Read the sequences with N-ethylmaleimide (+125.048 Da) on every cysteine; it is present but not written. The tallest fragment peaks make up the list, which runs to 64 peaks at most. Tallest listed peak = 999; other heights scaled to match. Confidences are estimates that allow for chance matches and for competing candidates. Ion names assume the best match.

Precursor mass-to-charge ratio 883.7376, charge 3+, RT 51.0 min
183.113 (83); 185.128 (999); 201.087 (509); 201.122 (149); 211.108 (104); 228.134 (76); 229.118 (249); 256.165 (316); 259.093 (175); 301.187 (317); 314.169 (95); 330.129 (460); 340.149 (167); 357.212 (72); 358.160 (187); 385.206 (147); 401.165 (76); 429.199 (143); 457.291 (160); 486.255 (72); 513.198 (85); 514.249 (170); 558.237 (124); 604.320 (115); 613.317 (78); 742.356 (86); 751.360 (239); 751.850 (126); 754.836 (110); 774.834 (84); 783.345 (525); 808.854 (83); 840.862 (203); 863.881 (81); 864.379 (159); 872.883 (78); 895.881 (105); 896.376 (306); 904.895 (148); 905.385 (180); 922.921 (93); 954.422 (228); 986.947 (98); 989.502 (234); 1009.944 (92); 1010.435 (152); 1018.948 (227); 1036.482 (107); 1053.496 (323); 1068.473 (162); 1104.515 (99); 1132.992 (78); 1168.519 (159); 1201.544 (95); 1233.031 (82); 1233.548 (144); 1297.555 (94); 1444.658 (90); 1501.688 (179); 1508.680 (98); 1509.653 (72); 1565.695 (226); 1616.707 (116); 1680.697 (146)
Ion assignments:
301.187 → y3
457.291 → y4
604.320 → y5
1053.496 → y9
1168.519 → y10
1297.555 → y11
1508.680 → y13
754.836 → y13^2
1565.695 → y14
783.345 → y14^2
1680.697 → y15
840.862 → y15^2
904.895 → y16^2
954.422 → y17^2
1018.948 → y18^2
1068.473 → y19^2
1132.992 → y20^2
1233.031 → y22^2
185.128 → b2
256.165 → b3
385.206 → b4
514.249 → b5
613.317 → b6
742.356 → b7
989.502 → y9-64
1036.482 → y9-17
1444.658 → y13-64
1501.688 → y14-64
774.834 → y14-17^2
1616.707 → y15-64
808.854 → y15-64^2
872.883 → y16-64^2
895.881 → y16-18^2
896.376 → y16-17^2
986.947 → y18-64^2
1009.944 → y18-18^2
1010.435 → y18-17^2
357.212 → a4
486.255 → a5
201.087 → internal-AE
201.122 → internal-EV-28
211.108 → internal-EV-18
228.134 → internal-VQ
229.118 → internal-EV
259.093 → internal-EE
314.169 → internal-LAE
330.129 → internal-AEE
340.149 → internal-EEV-18
358.160 → internal-EEV
429.199 → internal-AEEV
Candidates:
1. ALAEEVEVQDGPNEDGNMFM[Oxidation]RPGK (high)
2. ALAEEVEVQDGPNEDGNM[Oxidation]FMRPGK (very low)
Positional isomers that this scan does not fully resolve.
Modified residues: oxidation on M20
Elemental formula: C110H173N31O41S2
Calculated monoisotopic mass: 2648.1847 Da
Mass error: +2.4 ppm
Cleavages seen: 16 of 23
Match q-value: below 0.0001
From protein: Cytochrome c-1 (Cyc1, D3ZFQ8)
Protein positions: 148-171
Organism: Rattus norvegicus
Observed mass: 2648.191 Da

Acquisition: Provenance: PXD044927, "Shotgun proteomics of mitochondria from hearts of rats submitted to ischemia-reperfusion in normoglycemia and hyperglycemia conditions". The biological source of the sample is Rattus norvegicus. Experimental condition: material: cardiac mitochondria; treatment: ex vivo ischemia-reperfusion; medium: hyperglycemic Krebs-Henseleit buffer. The digestion used trypsin. Analysis was carried out on Q Exactive HF.